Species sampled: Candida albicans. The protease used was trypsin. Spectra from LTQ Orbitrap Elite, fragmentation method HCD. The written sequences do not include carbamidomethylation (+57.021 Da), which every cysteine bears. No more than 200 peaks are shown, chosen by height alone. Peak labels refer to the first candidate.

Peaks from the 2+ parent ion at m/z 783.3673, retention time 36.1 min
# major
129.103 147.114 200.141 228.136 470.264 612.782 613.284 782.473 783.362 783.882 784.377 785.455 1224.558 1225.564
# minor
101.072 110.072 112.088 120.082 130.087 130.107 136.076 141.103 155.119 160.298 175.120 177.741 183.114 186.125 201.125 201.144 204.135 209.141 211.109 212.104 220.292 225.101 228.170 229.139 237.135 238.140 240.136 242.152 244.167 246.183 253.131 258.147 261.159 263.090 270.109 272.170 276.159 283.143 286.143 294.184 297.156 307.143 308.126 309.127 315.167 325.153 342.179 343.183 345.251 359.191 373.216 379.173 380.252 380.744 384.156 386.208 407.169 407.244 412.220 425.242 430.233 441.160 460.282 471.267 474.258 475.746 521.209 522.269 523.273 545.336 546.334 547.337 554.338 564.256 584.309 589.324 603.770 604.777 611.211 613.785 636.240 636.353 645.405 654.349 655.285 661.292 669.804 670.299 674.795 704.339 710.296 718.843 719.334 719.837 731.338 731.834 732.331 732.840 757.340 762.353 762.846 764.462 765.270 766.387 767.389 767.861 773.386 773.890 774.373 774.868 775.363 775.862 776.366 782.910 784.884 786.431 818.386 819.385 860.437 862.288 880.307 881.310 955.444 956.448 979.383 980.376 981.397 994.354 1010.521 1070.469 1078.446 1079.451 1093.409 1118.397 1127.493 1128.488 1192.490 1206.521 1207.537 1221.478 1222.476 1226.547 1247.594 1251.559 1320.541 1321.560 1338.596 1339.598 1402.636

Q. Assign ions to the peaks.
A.
Imm-H 110.072
y1-H2O 129.103
y1-NH3 130.087
y1-H2O isotope 130.107
y1 147.114
a2 200.141
a2 isotope 201.144
b2-NH3 211.109
NP internal 212.104
b2 228.136
y2-H2O 228.170
b2 isotope 229.139
y2 246.183
PGD internal 270.109
b3-NH3 325.153
b3 342.179
b3 isotope 343.183
y3 345.251
NPGD internal 384.156
PGDH internal 407.169
y4 460.282
PGDHN internal 521.209
y10 2+ 564.256
y5 589.324
y11-H2O 2+ 603.770
y11 2+ 612.782
y11 2+ isotope 613.284
y11 2+ 2nd isotope 613.785
PGDHND internal 636.240
y12-NH3 2+ 661.292
y12 2+ 669.804
precursor-H2O 2+ 774.373
precursor-H2O 2+ isotope 774.868
precursor-H2O 2+ 2nd isotope 775.363
precursor-H2O 2+ 3rd isotope 775.862
y7 818.386
y7 isotope 819.385
y8 955.444
y8 isotope 956.448
y9 1070.469
y10 1127.493
y10 isotope 1128.488
b11 1221.478
b11 isotope 1222.476
y11 1224.558
y11 isotope 1225.564
b12 1320.541
y12-NH3 1321.560
y12 1338.596
y12 isotope 1339.598

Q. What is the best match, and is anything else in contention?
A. NLNPGDHNDEDVVK
P(correct): 0.99

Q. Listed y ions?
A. y1, y2, y3, y4, y5, y7, y8, y9, y10, y11 and y12.

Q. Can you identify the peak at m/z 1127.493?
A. m/z 1127.493 = y10; the last 10 residues (GDHNDEDVVK), charge 1+.

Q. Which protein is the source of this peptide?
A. mRNA 3'-end-processing protein RNA14 (RNA14, Q5AM44), residues 236 to 249.